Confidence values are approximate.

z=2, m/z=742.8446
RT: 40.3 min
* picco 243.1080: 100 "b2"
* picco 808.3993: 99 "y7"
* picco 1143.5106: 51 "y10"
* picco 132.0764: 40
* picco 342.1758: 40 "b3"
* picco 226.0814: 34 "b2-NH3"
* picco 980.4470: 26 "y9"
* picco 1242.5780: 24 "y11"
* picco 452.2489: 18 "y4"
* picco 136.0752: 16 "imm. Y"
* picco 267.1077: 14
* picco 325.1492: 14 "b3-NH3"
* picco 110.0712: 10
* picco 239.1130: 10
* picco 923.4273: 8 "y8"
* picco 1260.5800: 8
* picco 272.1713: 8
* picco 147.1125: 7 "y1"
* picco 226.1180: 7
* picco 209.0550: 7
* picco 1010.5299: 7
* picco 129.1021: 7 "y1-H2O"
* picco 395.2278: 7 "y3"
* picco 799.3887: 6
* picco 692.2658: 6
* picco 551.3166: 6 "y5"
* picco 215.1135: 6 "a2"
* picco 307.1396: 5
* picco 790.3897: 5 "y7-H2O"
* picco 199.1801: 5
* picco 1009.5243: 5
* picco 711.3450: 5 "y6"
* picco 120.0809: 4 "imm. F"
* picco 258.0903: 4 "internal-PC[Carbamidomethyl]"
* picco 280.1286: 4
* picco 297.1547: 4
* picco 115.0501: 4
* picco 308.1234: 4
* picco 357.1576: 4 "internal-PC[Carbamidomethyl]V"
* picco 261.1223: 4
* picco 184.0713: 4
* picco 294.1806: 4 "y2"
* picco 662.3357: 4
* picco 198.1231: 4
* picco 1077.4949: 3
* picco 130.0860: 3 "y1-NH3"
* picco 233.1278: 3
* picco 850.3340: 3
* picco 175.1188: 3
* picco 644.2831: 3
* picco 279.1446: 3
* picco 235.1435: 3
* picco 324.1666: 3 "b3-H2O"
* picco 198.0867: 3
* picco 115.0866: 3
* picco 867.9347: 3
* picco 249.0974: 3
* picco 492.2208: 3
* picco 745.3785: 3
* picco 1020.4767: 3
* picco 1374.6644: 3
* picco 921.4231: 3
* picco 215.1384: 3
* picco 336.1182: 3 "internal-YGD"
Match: NQVYGDPC[Carbamidomethyl]VGTFK
Match confidence: 0.99
PTMs: carbamidomethylation on C8
Theoretical neutral mass: 1483.6766 Da
Explained intensity: 69%
From protein: Uncharacterized protein LOC116303469 (LOC116303469, A0A6P8IRK1)
Precursor neutral mass: 1483.675 Da
Order taken from the database: N1-Q2
Probable co-eluting peptide: HEPQPYVSYNPIHGTDIEK (3+), giving b2 267.1077, b4 492.2208, y6 662.3357, y7 799.3887, y9 1009.5243

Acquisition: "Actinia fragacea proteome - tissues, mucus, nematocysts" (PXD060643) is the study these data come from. Species: Actinia fragacea. Sample details: material: nematocysts; extract: SDT buffer protein extract, trypsin digest. The protease used was trypsin. The instrument used was Q Exactive HF.